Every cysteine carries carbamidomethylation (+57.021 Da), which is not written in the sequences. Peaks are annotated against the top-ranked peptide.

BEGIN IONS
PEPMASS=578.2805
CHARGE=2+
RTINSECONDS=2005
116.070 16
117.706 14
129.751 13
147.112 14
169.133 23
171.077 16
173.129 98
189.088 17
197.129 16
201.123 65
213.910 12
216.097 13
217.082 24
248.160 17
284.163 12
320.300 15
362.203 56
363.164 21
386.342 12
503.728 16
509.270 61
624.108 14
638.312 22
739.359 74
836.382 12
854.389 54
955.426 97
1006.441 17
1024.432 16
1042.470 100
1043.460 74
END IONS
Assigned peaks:
147.112	y1
171.077	internal ST-H2O
173.129	a2
189.088	internal ST
201.123	b2
216.097	internal NT
217.082	internal TD
248.160	y2
284.163	b3-H2O
362.203	y3
363.164	internal FNT
509.270	y4
638.312	y5
739.359	y6
836.382	y7-H2O
854.389	y7
955.426	y8
1042.470	y9
Best hit: ISTDTEFNTK, confident
PTMs: none
Cleavages seen: 9 of 9
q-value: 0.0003

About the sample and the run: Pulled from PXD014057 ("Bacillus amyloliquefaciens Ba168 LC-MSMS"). In terms of species, the sample is from Bacillus amyloliquefaciens. Recorded for this sample: strain: Ba168 (CGMCC 6462); material: culture supernatant proteins; medium: inorganic nitrogen medium (glucose, ammonium sulfate); time: 72 h; extract: ammonium sulfate precipitate, tryptic digest. Digestion protease: trypsin. The mass spectrometer used for acquisition was Q Exactive.